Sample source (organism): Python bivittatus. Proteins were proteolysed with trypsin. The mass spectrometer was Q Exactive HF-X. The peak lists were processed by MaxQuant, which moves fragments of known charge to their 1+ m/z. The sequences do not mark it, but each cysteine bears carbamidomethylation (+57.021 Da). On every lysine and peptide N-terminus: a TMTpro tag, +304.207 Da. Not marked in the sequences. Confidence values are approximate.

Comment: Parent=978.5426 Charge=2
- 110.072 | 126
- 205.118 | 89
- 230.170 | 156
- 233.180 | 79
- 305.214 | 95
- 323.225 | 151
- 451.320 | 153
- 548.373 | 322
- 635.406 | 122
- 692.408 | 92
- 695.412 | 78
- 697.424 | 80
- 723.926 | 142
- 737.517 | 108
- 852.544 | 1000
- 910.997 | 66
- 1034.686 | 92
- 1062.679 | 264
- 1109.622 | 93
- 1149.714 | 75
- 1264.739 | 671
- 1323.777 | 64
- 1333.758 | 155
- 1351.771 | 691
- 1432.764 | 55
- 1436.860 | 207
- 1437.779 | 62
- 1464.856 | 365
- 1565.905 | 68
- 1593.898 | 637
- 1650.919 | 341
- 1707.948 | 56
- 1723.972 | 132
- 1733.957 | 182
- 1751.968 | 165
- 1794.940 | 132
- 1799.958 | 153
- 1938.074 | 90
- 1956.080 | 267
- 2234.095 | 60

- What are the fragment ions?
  {"205.118": "y2", "305.214": "whole tag", "723.926": "b8-18^2", "737.517": "b1", "852.544": "b2", "910.997": "b12-18^2", "1034.686": "a4", "1062.679": "b4", "1149.714": "b5", "1264.739": "b6", "1323.777": "a7", "1333.758": "b7-18", "1351.771": "b7", "1436.860": "a8", "1464.856": "b8", "1565.905": "a9", "1593.898": "b9", "1650.919": "b10", "1723.972": "a11", "1733.957": "b11-18", "1751.968": "b11", "1956.080": "parent"}

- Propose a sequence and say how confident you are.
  {"KDPLSDSIEGTSV": "99%"}

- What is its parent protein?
  Lysine--tRNA ligase (KARS, A0A9F2QZR8), residues 424 to 436.